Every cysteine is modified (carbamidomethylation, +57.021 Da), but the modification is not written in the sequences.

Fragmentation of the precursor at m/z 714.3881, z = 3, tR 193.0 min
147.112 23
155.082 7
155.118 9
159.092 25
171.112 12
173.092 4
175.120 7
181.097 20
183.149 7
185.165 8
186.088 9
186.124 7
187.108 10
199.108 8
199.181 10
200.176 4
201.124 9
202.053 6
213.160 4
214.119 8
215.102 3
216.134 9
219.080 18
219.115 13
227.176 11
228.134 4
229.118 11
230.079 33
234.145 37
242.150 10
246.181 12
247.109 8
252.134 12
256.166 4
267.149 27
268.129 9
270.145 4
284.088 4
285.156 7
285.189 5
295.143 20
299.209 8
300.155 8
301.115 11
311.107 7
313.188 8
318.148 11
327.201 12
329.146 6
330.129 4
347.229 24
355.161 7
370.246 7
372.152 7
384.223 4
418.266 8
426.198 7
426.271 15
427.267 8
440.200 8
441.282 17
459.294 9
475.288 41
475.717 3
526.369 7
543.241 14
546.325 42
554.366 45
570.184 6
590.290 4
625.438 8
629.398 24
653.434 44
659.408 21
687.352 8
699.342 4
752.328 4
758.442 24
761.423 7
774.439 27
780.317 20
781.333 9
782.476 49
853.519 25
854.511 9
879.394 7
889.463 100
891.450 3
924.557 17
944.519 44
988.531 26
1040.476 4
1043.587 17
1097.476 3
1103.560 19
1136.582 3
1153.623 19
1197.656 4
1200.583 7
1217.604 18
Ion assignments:
mz,ion
147.11,y1
171.11,int VA
185.17,int LV-CO
186.09,int AN
187.11,int N(deam)V-CO
200.18,a2
201.12,y4-NH3++
213.16,int LV
214.12,int AAA
215.10,int N(deam)V
216.13,y2-H2O
229.12,int VE
230.08,int NN(deam)
234.15,y2
242.15,int VAA
256.17,int AAL
299.21,b3
300.16,int VEA
301.12,int ANN(deam)
313.19,int VAAA
327.20,int AAAL
329.15,int NN(deam)V
330.13,int N(deam)VD
347.23,y3
370.25,b4
372.15,int AANN(deam)
418.27,y4
441.28,b5
475.29,y5
526.37,a6
546.33,y6
554.37,b6
625.44,a7
653.43,b7
659.41,y7
774.44,y8
782.48,b8
853.52,b9
889.46,y9
924.56,b10
988.53,y10
1103.56,y11
1153.62,b12
1200.58,y12-NH3
1217.60,y12
Peptide call: KVAAALVEAANN(deam)VDDLAGALSK, probability 0.95
Modifications: deamidation on N12
Elemental formula: C92H157N25O33
Calculated monoisotopic mass: 2140.1376 Da
Precursor error: +2.3 ppm
Share of listed intensity explained: 59%
Bond coverage: 19 of 21
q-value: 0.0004
Measured neutral mass: 2140.142 Da

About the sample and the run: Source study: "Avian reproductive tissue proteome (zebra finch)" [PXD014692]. Source species: Taeniopygia guttata. Sample details: run type: fraction series; extract: RIPA buffer protein extract, SDS-PAGE in-gel tryptic digest. The peptides come from proteins digested with trypsin. Setup: Q Exactive, HCD.